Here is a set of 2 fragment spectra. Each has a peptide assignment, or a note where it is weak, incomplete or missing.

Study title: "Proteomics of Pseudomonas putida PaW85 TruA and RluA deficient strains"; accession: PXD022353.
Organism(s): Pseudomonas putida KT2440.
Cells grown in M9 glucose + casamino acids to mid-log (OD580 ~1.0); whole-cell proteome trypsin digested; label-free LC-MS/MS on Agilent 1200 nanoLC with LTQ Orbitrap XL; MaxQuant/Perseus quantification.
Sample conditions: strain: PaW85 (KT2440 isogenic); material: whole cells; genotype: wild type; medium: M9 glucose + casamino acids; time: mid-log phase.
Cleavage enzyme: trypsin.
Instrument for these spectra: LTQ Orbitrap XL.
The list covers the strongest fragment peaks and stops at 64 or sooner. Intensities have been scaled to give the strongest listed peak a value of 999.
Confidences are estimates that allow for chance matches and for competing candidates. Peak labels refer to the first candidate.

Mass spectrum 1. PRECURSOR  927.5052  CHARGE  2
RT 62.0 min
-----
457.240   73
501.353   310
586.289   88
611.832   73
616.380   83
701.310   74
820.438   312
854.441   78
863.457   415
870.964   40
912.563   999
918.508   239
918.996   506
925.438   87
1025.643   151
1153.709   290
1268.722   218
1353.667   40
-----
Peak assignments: 501.353 = y4, 616.380 = y5 +D, 912.563 = y8 +PAK, 1025.643 = y9 +L, 1153.709 = y10 +Q, 1268.722 = y11 +D, 820.438 = y14(2+) +NQE, 870.964 = y15(2+) +T, 457.240 = b4, 586.289 = b5 +E, 701.310 = b6 +D, 1353.667 = b12, 854.441 = b15(2+) +VVR, 925.438 = b8-17, 918.508 = precursor-18(2+), 918.996 = precursor-17(2+)
ID: LTNQEDQLPAKDVVRK, probability 99%
Formula: C79H136N24O27 | Source protein: Protein translocase subunit SecD (secD, Q88PL5) | Species: Pseudomonas putida

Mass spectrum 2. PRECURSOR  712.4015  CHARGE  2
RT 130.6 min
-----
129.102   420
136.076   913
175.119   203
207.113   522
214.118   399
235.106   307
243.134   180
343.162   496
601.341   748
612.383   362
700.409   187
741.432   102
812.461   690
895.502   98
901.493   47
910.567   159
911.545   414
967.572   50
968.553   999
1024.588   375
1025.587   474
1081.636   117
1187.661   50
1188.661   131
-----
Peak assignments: 175.119 = y1 +R, 612.383 = y5, 741.432 = y6 +E, 812.461 = y7 +A, 968.553 = y9 +GV, 1081.636 = y10 +L, 214.118 = b2 +VN, 343.162 = b3 +E, 243.134 = internal EL
ID: VNELGVAEPLVQR, probability 50%; else VNELGVAEPIVQR, probability 50%
The I/L forms fit the peaks equally well.